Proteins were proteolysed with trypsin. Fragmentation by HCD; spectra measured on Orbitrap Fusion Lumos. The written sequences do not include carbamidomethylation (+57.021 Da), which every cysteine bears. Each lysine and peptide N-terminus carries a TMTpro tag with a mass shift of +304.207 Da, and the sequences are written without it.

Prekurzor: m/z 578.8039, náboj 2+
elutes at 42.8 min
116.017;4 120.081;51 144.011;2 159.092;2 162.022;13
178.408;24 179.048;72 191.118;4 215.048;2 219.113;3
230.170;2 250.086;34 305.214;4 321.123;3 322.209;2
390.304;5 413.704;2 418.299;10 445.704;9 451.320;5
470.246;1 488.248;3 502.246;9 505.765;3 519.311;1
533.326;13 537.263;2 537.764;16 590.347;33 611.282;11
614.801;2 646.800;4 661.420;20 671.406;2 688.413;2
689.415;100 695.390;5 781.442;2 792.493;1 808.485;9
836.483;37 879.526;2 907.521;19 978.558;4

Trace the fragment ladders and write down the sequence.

The precursor ion at m/z 578.8039 carries charge 2+, so its neutral mass is 1155.593 Da.

Reading the y ions from the C-terminus, with water plus a proton (19.018) as the start:
y1 179.048: +160.030 = C(+57.02)
y2 250.086: +71.038 = A
y3 321.123: +71.037 = A
What remains between the final y ion and the whole peptide (MH+)? 835.48 = a gap, not read here

b ladder, read from the N-terminal end, beginning with a proton (1.007):
b1 418.299: +417.292 = L/I with the terminal +304.21
b2 533.326: +115.027 = D
b3 590.347: +57.021 = G
b4 689.415: +99.068 = V
b5 836.483: +147.068 = F
b6 907.521: +71.038 = A
b7 978.558: +71.037 = A
Last b -> MH+ - H2O (whole peptide): 160.03 = C(+57.02)

Record: peptide IDGVFAAC, matched; mass 1155.592 Da, calculated. Caveat: nothing in these steps tells L from I.

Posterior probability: 99%
What each peak is: {"y1": 179.048, "y2": 250.086, "y3": 321.123, "b1": 418.299, "b2": 533.326, "b3": 590.347, "b4": 689.415, "b5": 836.483, "b6": 907.521, "b7": 978.558, "b4-H2O": 671.406, "a1": 390.304, "a4": 661.420, "a5": 808.485, "a6": 879.526, "internal-FA-CO": 191.118, "internal-FA": 219.113, "imm(F)": 120.081, "whole tag": 305.214}